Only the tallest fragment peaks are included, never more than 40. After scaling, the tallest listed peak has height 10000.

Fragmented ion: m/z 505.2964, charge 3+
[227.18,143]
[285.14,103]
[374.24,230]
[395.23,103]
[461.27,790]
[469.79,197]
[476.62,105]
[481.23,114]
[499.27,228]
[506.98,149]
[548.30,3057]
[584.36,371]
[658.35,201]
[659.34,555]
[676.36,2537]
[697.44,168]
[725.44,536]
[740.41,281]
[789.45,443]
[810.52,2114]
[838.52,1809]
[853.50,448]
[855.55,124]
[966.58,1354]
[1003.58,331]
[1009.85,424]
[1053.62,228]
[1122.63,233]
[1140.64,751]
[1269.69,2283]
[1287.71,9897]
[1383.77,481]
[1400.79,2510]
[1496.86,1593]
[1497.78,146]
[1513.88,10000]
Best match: LIFHK(+86.04)IQSSLGGK
Reliability: probable, 90%
Other contenders: none found
Modified residues: hydroxyisobutyrylation on K5
Chemical formula: C70H116N18O19
Precursor error: +0.6 ppm
Intensity explained: 90%
Protein match: Long-chain-fatty-acid--CoA ligase 1 (Acsl1, P41216)
Organism: Mus musculus
Order taken from the database: F3-H4, L10-K13
What each peak is: y5 461.27; y6 548.30; y7 676.36; y8 789.45; y9 1003.58; y11 1287.71; y12 1400.79; b2 227.18; b5 725.44; b6 838.52; b7 966.58; b8 1053.62; b9 1140.64; y7-H2O 658.35; y7-NH3 659.34; y11-H2O 1269.69; y12-NH3 1383.77; b9-H2O 1122.63; a5 697.44; a6 810.52; precursor 1513.88; int FH 285.14; int FHK(+86.04) 499.27

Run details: Taxonomy: Mus musculus. Experimental condition: material: kidney. Proteolysis: trypsin. MS instrument: timsTOF Pro. Fragment m/z values are singly charged equivalents where a charge could be assigned, and as recorded otherwise.